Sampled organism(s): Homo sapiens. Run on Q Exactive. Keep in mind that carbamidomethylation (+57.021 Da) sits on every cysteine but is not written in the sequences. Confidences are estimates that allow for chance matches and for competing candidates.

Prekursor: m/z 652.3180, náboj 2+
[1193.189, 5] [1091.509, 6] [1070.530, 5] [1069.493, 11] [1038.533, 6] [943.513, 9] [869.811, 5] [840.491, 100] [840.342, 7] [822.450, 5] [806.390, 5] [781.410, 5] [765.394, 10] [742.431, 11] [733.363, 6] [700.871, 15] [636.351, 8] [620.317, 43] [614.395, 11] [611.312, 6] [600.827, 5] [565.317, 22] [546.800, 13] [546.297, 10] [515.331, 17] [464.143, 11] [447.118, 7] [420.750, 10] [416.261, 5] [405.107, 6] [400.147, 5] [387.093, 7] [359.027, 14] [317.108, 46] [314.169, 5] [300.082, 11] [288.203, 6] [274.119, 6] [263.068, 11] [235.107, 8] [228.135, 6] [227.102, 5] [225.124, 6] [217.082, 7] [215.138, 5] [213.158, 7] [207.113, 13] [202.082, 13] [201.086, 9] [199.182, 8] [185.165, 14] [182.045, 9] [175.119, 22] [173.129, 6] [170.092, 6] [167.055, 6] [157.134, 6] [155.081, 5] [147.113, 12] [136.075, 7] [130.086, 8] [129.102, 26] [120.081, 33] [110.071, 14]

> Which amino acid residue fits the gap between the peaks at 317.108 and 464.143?
The distance between the peaks is 147.035, which fits the residue mass of methionine (M) with oxidation, 147.035.

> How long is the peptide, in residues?
11 residues.

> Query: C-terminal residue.
Arginine, symbol R.

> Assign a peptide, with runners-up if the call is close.
SNDM[Oxidation]PEVVQLR [very strong]

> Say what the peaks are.
175.119 = y1, 202.082 = b2, 288.203 = y2, 300.082 = b3-NH3, 317.108 = b3, 400.147 = b4-CH4SO, 416.261 = y3, 420.750 = y7^2+, 447.118 = b4-NH3, 464.143 = b4, 515.331 = y4, 614.395 = y5, 620.317 = precursor-CH4SO^2+, 840.491 = y7

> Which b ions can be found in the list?
b2, b3 and b4.

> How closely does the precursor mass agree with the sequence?
m/z (calc) = 652.3192; error = -1.8 ppm.

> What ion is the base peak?
m/z: 840.491 | Ion: y7 | Description: the last 7 residues (PEVVQLR), charge 1+